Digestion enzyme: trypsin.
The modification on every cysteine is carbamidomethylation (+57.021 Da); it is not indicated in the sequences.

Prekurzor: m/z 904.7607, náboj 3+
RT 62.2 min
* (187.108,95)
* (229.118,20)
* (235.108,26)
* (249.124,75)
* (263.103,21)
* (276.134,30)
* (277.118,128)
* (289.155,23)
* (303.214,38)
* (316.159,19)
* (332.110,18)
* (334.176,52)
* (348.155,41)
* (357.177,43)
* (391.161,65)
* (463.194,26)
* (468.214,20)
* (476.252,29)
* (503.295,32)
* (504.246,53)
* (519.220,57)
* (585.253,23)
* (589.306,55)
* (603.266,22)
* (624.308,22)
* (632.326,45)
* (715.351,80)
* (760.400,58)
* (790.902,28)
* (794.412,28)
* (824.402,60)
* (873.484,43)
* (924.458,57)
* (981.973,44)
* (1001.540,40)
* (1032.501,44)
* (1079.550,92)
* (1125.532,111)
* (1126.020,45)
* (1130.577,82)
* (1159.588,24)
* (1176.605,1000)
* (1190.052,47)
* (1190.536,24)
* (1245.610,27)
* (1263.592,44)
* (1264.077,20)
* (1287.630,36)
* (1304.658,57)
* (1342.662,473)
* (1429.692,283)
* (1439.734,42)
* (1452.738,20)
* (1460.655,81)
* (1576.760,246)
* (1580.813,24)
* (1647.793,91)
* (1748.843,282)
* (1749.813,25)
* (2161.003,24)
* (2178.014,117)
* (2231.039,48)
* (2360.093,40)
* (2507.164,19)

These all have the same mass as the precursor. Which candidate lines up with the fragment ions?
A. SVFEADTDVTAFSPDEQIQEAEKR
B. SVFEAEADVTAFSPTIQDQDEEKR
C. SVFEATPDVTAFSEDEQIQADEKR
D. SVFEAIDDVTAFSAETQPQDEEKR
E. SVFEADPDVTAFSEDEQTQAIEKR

Option A. Ion types: b and y; matched: 22 for A, 6 for B, 6 for C, 6 for D and 7 for E.

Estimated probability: 0.99
Fragment assignments:
| m/z | ion |
|---|---|
| 1342.662 | y11 |
| 1429.692 | y12 |
| 1748.843 | y15 |
| 1576.760 | y13 |
| 277.118 | int(FE) |
| 1125.532 | y20²⁺ |
| 187.108 | b2 |
| 1647.793 | y14 |
| 1130.577 | y9 |
| 715.351 | y12²⁺ |
| 249.124 | int(FE-CO) |
| 824.402 | y14²⁺ |
| 760.400 | y6 |
| 924.458 | y16²⁺ |
| 334.176 | b3 |
| 1190.052 | y21²⁺ |
| 1032.501 | y18²⁺ |
| 981.973 | y17²⁺ |
| 1263.592 | y22²⁺ |
| 873.484 | y7 |
| 348.155 | int(FEA) |
| 1001.540 | y8 |
| 303.214 | y2 |
| 503.295 | y4 |
| 1245.610 | y10 |
| 235.108 | int(FS) |
| 2161.003 | y19-H2O |
| 332.110 | int(DTD) |
Likely co-fragmented peptide: GAIDFQPPSTGLGTYAGR, 2+, precursor 904.45. Ions: b4 357.177, b5 504.246, y6 624.308, y8 794.412, y11 1079.550, y12 1176.605, y13 1304.658